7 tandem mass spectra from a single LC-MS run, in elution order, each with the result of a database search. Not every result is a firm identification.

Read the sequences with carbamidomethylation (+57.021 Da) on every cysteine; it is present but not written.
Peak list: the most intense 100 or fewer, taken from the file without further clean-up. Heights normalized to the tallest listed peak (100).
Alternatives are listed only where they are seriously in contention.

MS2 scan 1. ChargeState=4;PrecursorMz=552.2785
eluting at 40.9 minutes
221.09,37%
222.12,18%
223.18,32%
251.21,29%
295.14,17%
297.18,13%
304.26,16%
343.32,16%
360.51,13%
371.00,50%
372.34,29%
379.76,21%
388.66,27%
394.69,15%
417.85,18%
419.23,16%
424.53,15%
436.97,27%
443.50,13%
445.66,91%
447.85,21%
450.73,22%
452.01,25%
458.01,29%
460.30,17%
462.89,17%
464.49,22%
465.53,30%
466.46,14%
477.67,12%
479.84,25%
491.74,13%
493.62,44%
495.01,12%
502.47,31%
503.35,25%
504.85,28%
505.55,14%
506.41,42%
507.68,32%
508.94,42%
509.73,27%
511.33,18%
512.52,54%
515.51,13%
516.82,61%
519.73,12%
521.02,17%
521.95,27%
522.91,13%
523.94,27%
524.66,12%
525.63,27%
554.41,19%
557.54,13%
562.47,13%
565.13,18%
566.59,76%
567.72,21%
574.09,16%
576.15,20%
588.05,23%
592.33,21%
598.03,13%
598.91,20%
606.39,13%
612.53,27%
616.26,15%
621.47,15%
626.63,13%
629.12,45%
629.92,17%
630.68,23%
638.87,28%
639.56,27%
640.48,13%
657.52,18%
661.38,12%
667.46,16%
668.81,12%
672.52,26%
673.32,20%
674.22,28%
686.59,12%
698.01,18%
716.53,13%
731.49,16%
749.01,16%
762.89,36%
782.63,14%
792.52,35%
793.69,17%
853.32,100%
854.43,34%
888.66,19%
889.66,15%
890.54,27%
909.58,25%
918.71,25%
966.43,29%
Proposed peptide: GSGKDGHHAARTTHYGSLPQK as its M+1 isotope (near certain, 99%)
Precursor neutral mass: 2205.085 Da (M+1 peak)
Matched peaks:
y10++: 566.59
y7: 792.52
b5++: 223.18
b6: 502.47
y8++: 465.53
y3: 372.34
y7 M+1: 793.69

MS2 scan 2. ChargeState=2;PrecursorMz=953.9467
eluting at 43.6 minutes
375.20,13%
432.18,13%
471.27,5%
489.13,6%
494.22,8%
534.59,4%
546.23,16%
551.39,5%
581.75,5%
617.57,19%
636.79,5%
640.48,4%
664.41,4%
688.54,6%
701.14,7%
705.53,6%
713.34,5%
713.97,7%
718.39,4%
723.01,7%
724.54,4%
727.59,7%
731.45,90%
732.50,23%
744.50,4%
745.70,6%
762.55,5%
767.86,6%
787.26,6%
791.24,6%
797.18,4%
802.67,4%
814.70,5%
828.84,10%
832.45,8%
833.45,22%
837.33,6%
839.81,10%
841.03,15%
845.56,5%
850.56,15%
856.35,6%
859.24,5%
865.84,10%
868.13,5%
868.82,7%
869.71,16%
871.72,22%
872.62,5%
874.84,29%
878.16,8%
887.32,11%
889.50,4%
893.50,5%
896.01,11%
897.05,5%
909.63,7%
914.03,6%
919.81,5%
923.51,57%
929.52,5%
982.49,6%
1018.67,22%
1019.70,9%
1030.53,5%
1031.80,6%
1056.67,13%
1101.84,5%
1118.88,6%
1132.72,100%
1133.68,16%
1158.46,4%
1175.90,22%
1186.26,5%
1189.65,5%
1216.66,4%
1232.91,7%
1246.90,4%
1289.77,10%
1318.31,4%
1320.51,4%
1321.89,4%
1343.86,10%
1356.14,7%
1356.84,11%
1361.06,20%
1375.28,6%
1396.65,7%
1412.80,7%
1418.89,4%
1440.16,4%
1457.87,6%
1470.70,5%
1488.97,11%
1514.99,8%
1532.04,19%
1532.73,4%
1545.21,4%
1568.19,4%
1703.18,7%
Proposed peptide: KGPGPGGPGGAGGARGGAGGGPSGD as its M+2 isotope (very likely, 90%)
Precursor neutral mass: 1905.879 Da (M+2 peak)
Matched peaks:
y10: 731.45
y10 M+1: 732.50
b11: 833.45
b14: 1018.67
y8: 617.57
y7: 546.23
y4: 375.20
y5: 432.18
y11: 887.32
b14 M+1: 1019.70
b6: 494.22
y6: 489.13
b9: 705.53
b13-H2O: 929.52
y10-H2O: 713.34
b7: 551.39
b10: 762.55
b10-H2O: 744.50

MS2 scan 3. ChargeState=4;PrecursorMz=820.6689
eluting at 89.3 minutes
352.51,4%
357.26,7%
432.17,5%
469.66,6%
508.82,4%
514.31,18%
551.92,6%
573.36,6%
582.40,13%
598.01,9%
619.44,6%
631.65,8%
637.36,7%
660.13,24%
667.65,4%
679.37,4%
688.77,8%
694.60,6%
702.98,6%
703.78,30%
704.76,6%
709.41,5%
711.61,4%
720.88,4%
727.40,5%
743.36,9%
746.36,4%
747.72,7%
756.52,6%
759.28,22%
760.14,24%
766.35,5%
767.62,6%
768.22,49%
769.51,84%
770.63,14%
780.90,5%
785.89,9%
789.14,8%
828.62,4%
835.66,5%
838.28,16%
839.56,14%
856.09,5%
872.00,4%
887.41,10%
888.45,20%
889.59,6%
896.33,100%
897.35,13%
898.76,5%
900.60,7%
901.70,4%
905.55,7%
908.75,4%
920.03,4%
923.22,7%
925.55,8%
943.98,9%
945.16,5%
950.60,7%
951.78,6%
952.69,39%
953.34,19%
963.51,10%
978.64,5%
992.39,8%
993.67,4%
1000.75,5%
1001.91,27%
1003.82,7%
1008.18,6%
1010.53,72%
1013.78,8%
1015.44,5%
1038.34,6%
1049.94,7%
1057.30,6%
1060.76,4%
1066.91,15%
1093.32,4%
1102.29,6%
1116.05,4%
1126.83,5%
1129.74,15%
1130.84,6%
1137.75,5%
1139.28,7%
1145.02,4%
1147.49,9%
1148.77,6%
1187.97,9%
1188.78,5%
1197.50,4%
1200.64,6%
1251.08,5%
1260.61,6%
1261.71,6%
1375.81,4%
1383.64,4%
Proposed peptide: KIYQNIQDGSLDLNAAESGVQ[+0.9840]HKPSAPQGGR (very likely, 95%)
Precursor neutral mass: 3278.646 Da
Matched peaks:
y18++: 896.33
y8: 769.51
y20++: 1010.53
y15++: 768.22
y19++: 952.69
y14++: 703.78
y20-NH3++ or y20-H2O++: 1001.91
b7: 888.45
y5: 514.31
y21++: 1066.91
y8 M+1: 770.63
y17++: 839.56
y11++: 582.40
y18-H2O++: 887.41
y19-H2O++: 943.98
b6-NH3: 743.36
b10: 1147.49
y18+++: 598.01
b12++: 688.77
b7 M+1: 889.59

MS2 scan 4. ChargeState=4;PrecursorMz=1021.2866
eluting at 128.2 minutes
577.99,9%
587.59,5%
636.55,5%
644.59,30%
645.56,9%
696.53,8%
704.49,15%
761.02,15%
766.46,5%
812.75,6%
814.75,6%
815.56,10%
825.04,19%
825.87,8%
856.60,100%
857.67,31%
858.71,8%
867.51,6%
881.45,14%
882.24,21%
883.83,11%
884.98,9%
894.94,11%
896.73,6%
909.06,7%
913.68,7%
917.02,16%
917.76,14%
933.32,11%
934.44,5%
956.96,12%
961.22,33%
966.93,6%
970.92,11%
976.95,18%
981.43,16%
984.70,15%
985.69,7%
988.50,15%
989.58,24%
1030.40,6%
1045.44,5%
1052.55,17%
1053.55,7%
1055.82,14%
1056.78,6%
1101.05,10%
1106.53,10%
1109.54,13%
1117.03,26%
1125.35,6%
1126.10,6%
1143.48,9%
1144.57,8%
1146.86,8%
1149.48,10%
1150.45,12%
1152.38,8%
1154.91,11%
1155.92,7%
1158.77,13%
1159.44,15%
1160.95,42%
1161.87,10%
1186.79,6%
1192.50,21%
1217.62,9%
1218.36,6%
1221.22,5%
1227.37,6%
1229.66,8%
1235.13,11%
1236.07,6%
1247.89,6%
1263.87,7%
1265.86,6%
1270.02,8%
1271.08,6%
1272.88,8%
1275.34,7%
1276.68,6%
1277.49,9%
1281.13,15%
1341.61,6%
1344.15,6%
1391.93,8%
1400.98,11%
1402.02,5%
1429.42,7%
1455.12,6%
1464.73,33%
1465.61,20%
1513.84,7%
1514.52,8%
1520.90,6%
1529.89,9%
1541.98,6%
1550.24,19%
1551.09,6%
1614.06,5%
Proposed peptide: KIHEEEVRELQEQLAQ[+0.9840]QQVHVEMDVAKPDLTAALR (toss-up, 55%); alternatively KIHEEEVRELQEQLAQQ[+0.9840]QVHVEMDVAKPDLTAALR (long shot, 20%); alternatively KIHEEEVRELQEQLAQQQVHVEMDVAKPDLTAALR as its M+1 isotope (long shot, 10%); alternatively KIHEEEVRELQEQLAQQQ[+0.9840]VHVEMDVAKPDLTAALR (long shot, 10%)
Precursor neutral mass: 4081.117 Da
Matched peaks (top candidate):
y8: 856.60
y21++: 1160.95
b24++: 1464.73
y8 M+1: 857.67
y6: 644.59
y31+++: 1192.50
b13++: 825.04
b26++: 1550.24
b15++: 917.02
b19++: 1159.44
b12++: 761.02
y9: 984.70
y10: 1055.82
b18++: 1109.54
y13: 1400.98
y11: 1154.91
y17++: 933.32
y16++: 883.83
y29+++: 1106.53
y22++: 1217.62
y14: 1529.89
y6 M+1: 645.56
b21++: 1277.49
y11++: 577.99
b11++: 696.53
b11: 1391.93
y12: 1270.02
b25++: 1514.52
y9 M+1: 985.69
b10: 1263.87
y11 M+1: 1155.92
y10 M+1: 1056.78
y12 M+1: 1271.08
b12: 1520.90
b27++: 1614.06
b6: 766.46
y13 M+1: 1402.02

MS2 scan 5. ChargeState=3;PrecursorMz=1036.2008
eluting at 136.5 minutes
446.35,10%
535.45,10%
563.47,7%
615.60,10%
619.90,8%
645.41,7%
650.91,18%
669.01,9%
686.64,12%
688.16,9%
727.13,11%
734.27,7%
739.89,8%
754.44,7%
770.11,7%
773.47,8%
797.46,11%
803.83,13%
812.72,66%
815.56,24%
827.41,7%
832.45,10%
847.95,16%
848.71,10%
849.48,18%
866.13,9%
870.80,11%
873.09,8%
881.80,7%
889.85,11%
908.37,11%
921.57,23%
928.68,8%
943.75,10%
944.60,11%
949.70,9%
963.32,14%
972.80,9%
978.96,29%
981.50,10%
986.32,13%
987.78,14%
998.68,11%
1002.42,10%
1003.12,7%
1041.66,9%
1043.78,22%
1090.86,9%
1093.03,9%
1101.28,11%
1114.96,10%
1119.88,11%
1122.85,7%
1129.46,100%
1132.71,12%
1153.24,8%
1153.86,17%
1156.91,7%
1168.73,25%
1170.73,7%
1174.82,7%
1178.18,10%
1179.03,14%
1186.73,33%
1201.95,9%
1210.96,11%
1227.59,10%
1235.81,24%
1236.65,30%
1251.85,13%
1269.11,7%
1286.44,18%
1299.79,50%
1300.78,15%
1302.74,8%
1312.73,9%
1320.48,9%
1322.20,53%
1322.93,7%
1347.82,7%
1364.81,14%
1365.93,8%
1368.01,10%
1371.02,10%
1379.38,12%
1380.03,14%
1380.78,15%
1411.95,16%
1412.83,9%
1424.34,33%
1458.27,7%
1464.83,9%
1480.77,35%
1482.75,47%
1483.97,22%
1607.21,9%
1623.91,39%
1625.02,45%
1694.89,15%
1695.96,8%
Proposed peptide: YGKDATNVGDEGGFAPN[+0.9840]ILENKEALELLK (likely, 80%); alternatively YGKDATNVGDEGGFAPNILEN[+0.9840]KEALELLK (long shot, 5%)
Localization is not certain.
Precursor neutral mass: 3105.581 Da
Matched peaks (top candidate):
y21++: 1129.46
y14++: 812.72
y25++: 1322.20
y11: 1299.79
b15: 1482.75
y14: 1625.02
b28++: 1480.77
y10: 1186.73
b27++: 1424.34
y10-H2O: 1168.73
y7: 815.56
y19++: 1043.78
b8: 849.48
b17++: 847.95
b17: 1694.89
y11 M+1: 1300.78
y26++: 1380.03
y6: 686.64
y20++: 1101.28
y5: 615.60
b8-NH3: 832.45
b26++: 1368.01
b5: 535.45
y8: 943.75

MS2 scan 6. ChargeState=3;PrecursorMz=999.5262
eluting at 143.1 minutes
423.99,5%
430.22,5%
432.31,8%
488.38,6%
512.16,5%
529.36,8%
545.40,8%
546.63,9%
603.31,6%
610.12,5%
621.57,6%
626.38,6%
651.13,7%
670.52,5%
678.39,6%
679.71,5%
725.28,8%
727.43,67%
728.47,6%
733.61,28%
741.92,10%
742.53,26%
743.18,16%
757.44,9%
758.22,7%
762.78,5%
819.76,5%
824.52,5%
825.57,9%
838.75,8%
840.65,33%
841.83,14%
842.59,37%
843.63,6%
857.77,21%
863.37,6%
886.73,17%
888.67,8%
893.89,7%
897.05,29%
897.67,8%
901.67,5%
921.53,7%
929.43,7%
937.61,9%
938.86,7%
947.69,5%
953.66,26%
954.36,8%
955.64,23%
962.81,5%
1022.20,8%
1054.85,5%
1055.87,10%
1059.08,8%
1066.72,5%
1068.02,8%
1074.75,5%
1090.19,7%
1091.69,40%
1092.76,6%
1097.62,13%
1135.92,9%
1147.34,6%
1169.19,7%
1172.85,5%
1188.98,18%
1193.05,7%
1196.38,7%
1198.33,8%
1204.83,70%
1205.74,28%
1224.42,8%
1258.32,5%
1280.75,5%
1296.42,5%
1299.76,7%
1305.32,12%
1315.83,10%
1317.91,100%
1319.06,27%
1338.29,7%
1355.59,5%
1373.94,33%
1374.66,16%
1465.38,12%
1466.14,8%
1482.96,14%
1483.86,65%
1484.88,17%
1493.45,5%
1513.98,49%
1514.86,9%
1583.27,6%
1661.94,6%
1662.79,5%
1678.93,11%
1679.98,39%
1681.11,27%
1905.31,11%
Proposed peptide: HIADLAGNAEVILPVPAFNVIN[+0.9840]GGSHAGNK (very likely, 95%)
Precursor neutral mass: 2995.557 Da
Matched peaks:
b13: 1317.91
b12: 1204.83
y8: 727.43
y15: 1483.86
b15: 1513.98
b11: 1091.69
y17: 1679.98
y9: 842.59
y28++: 1373.94
y17++: 840.65
y18++: 897.05
b12 M+1: 1205.74
y15-H2O++: 733.61
y17 M+1: 1681.11
b13 M+1: 1319.06
y19++: 953.66
y15++: 742.53
y10: 955.64
y24++: 1188.98
y15 M+1: 1484.88
y13: 1315.83
b22++: 1135.92
b15++: 757.44
b15 M+1: 1514.86
b11++: 546.63
y9-NH3: 825.57
y10-H2O: 937.61
y21++: 1068.02
y25++: 1224.42
b9++: 432.31
b13-H2O: 1299.76
y27++: 1338.29
b24++: 1193.05
y17-H2O: 1661.94
y9 M+1: 843.63
y8 M+1: 728.47
b6: 621.57
b7: 678.39
b11 M+1: 1092.76
y17-H2O M+1: 1662.79
y9-H2O: 824.52
y26++: 1280.75
y7: 670.52
y11: 1054.85

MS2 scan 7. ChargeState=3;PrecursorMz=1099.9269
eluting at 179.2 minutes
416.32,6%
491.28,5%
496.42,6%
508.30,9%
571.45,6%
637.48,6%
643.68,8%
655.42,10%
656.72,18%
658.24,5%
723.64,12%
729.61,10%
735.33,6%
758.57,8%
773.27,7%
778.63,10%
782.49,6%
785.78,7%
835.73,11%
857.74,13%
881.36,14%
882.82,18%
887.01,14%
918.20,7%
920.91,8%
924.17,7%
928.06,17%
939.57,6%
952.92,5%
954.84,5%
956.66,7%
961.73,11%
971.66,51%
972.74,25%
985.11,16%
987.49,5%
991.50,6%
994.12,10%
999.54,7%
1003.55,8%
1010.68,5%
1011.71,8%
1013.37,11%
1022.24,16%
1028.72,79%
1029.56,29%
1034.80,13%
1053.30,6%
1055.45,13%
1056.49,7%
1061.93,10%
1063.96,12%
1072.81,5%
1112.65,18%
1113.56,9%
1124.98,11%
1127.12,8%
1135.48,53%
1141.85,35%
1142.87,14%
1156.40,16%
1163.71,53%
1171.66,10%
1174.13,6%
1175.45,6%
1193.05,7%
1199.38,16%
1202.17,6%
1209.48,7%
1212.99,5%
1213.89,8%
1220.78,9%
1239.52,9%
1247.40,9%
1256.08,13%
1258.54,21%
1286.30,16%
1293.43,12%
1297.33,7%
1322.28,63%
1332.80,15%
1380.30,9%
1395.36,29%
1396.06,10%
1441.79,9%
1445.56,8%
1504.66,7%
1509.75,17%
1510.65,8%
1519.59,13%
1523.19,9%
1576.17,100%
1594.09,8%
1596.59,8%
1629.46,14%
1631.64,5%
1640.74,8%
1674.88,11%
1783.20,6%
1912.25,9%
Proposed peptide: VADKIQLISNMLDKVNEMIIGGGMAFTFLK as its M+1 isotope (very likely, 90%); alternatively VADKIQLISNMLDKVN[+0.9840]EMIIGGGMAFTFLK (long shot, 5%)
A deamidated peptide is hard to tell from a heavier isotope of the unmodified one.
Precursor neutral mass: 3296.759 Da (M+1 peak)
Matched peaks (top candidate):
b29++: 1576.17
y10: 1028.72
b21++: 1163.71
b20++: 1135.48
y9: 971.66
y11: 1141.85
b26++: 1395.36
y10 M+1: 1029.56
y9 M+1: 972.74
y21-H2O++: 1156.40
b18++: 1022.24
b24++: 1286.30
y11 M+1: 1142.87
y7: 857.74
b28++: 1519.59
b18-H2O++ or b28+++: 1013.37
y5 or b6: 655.42
y4: 508.30
b23++: 1220.78
b17: 1912.25
b13: 1441.79
b11: 1213.89
y10-NH3: 1011.71
b17++: 956.66
b14++: 785.78
b16: 1783.20
y11++: 571.45
y10-H2O: 1010.68

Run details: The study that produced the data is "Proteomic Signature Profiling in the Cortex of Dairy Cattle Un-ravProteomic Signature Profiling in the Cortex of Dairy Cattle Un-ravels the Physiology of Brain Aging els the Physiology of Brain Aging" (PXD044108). Taxon: Bos taurus. Recorded for this sample: material: brain cortex; health: healthy; treatment: adult (7-12 years). Enzyme: trypsin. Note that the data were acquired on LTQ Orbitrap with CID fragmentation. The fragment scans are low resolution (about ±0.5 m/z).